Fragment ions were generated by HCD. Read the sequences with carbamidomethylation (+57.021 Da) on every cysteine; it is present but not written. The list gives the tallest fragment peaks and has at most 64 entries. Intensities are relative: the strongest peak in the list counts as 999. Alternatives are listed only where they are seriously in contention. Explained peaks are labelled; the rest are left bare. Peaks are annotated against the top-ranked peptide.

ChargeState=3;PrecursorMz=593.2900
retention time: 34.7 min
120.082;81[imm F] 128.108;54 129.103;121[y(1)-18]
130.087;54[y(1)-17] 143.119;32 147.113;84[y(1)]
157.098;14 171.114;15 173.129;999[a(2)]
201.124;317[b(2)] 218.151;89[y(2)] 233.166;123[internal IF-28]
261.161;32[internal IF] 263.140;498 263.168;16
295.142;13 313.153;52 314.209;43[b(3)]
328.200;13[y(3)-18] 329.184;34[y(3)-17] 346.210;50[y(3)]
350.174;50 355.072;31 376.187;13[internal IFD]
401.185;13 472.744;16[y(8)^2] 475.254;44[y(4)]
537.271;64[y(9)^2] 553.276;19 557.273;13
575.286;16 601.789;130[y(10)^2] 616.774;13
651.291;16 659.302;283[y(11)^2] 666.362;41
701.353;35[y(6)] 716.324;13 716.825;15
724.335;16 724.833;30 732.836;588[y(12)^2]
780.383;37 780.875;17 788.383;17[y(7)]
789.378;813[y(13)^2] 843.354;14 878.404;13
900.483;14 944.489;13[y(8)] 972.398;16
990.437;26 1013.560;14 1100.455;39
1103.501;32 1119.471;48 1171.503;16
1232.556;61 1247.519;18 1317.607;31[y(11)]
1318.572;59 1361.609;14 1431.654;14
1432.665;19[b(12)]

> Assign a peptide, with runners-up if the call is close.
* SIIFDEERSPEEQAK - 90%

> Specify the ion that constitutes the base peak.
m/z 173.129 is labelled a(2), which refers to the first 2 residues (SI), charge 1+, minus CO.

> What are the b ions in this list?
b2, b3 and b12.